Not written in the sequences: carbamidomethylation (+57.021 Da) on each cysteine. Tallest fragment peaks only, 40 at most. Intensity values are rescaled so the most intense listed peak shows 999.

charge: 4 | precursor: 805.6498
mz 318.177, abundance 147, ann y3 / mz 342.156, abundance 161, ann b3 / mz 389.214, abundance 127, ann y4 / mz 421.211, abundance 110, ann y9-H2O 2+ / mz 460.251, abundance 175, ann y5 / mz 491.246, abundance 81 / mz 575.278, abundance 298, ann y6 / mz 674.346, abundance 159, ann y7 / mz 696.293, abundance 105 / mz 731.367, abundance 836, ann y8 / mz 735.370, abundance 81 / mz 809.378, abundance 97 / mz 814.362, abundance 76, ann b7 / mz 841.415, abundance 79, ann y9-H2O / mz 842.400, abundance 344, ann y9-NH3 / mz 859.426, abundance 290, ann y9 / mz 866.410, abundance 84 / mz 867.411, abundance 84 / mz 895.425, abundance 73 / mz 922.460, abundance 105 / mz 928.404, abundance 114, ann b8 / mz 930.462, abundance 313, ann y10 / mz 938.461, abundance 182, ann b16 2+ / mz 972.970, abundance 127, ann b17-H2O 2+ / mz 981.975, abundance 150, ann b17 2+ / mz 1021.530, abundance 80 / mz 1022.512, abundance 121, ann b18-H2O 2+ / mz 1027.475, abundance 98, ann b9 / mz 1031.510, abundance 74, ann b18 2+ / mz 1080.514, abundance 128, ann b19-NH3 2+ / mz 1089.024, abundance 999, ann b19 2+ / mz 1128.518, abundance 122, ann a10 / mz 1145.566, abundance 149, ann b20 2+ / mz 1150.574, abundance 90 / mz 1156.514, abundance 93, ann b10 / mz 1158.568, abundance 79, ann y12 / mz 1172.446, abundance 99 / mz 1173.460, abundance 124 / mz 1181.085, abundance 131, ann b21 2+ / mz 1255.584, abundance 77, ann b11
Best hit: GFHWNTANVEVLLHEQSVDIAQGVDAAGNK (firm, 99%)
Modified residues: none; Monoisotopic mass: 3218.5745 Da; Error: -1.4 ppm; Matched intensity: 84%; Cleavages seen: 18 of 29; Precursor neutral mass: 3218.570 Da; Stretches of unproven order: G1-H3, W4-A7, L12-Q16, G28-K30

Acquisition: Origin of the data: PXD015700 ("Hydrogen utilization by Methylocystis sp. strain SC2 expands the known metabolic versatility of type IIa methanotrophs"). organism=Methylocystis hydrogenophila. The sample: strain: SC2; material: cells. The digest was prepared with trypsin. Instrument = Q Exactive.